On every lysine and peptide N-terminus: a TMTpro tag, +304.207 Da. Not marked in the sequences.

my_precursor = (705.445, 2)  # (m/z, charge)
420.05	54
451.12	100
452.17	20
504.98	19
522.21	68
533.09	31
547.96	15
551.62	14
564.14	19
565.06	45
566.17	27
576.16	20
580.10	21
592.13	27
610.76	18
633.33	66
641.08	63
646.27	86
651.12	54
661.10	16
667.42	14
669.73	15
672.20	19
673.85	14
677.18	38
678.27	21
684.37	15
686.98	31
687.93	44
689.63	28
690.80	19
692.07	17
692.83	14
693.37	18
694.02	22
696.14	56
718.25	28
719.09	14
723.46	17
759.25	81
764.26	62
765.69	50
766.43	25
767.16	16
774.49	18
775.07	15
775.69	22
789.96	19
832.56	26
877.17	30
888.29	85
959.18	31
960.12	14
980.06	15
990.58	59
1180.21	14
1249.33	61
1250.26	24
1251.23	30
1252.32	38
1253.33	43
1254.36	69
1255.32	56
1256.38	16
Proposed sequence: DLLLEAK
Confidence: 99%
Formula: C52[13C]14H114N10[15N]4O18; Theoretical neutral mass: 1408.8787 Da; Explained intensity: 37%; Backbone bonds with an ion: 6 of 6; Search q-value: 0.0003; From protein: Gp16.2 (16.2, B6V2Q7); Location: 990-996; Species: Bacillus phage
Fragment annotation: 420.05 is b1, 451.12 is y1, 452.17 is y1 iso1, 522.21 is y2, 533.09 is b2, 646.27 is b3, 651.12 is y3, 696.14 is p-H2O^2+, 759.25 is b4, 764.26 is y4, 877.17 is y5, 888.29 is b5, 990.58 is y6

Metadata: The sample analysed here came from Bacillus phage SPO1. Experimental condition: material: phage-infected cell lysate; extract: soluble protein after heat treatment (PISA); multiplexed conditions: buffer control, 3′3′-cGAMP 200 µM, 3′3′-cGG 200 µM; heat gradient 48–58 °C. Enzymatic digestion was performed using trypsin. The peptide ions were fragmented by CID; the mass spectrometer was Orbitrap Eclipse. Expect fragment mass errors of up to 0.5 m/z.